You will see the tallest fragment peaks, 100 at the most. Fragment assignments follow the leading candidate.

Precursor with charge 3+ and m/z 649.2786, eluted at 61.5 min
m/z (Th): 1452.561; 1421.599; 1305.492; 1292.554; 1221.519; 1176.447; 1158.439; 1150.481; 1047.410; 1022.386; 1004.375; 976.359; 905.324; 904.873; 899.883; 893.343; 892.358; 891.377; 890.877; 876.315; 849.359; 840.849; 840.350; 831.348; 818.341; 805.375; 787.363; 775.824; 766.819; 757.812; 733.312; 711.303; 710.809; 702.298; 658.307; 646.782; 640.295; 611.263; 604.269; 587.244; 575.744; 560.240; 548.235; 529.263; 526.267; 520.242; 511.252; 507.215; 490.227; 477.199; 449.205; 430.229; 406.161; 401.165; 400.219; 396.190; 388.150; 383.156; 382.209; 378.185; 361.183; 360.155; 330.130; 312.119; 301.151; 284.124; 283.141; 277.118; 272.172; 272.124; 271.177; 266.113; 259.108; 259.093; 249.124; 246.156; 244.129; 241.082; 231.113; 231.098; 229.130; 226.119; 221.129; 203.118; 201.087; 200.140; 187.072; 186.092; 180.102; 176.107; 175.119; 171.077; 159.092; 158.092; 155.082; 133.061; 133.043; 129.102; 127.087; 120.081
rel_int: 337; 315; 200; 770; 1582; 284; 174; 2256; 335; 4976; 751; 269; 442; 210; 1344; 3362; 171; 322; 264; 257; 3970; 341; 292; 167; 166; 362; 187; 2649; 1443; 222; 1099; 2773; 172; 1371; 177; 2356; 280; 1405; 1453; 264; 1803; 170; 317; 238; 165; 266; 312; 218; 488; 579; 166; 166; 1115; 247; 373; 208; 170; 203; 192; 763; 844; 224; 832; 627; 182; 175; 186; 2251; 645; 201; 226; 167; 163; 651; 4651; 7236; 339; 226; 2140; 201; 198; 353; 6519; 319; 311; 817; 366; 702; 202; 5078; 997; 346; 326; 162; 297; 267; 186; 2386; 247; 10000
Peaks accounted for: 175.12 is y1; 246.16 is y2; 361.18 is y3; 490.23 is y4; 604.27 is y5; 733.31 is y6; 893.34 is y7; 1022.39 is y8; 1150.48 is y9; 575.74 is y9(2+); 1221.52 is y10; 611.26 is y10(2+); 1292.55 is y11; 646.78 is y11(2+); 1421.60 is y12; 711.30 is y12(2+); 775.82 is y13(2+); 849.36 is y14(2+); 899.88 is y15(2+); 249.12 is b2; 396.19 is b3; 158.09 is y1-17; 229.13 is y2-17; 587.24 is y5-17; 876.32 is y7-17; 1004.38 is y8-18; 702.30 is y12-18(2+); 766.82 is y13-18(2+); 840.35 is y14-18(2+); 840.85 is y14-17(2+); 890.88 is y15-18(2+); 891.38 is y15-17(2+); 231.11 is b2-18; 378.19 is b3-18; 221.13 is a2; 187.07 is int(DA); 200.14 is int(AK); 201.09 is int(EA); 231.10 is int(EE-28); 241.08 is int(EE-18); 259.09 is int(EE); 259.11 is int(FE-18); 271.18 is int(AAK); 272.12 is int(EAA); 277.12 is int(FE); 312.12 is int(EEA-18); 330.13 is int(EEA); 388.15 is int(FEE-18); 400.22 is int(EAAK); 401.17 is int(EEAA); 406.16 is int(FEE); 477.20 is int(FEEA); 120.08 is Imm-F; 133.04 is Imm-C(cam)
Best match: FTFEEAAKEC[Carbamidomethyl]ENQ[Deamidated]DAR
Posterior probability: 95%
Chemical formula: C81H120N22O32S
Monoisotopic mass: 1944.8160 Da
Mass error: -1.0 ppm
Matched intensity: 81%
Cleavages seen: 15 of 15
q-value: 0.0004
Source protein: Versican core protein (VCAN, P13611)
Location: 261-276
Taxon: Homo sapiens
Order taken from the database: none

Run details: Taxonomy: Homo sapiens. The sample: material: intervertebral disc; extract: 4M guanidine hydrochloride extract, tryptic peptides; fraction: high pH reversed-phase fraction 2. Cleavage enzyme: trypsin. Run on Orbitrap Fusion Lumos, fragmented with HCD.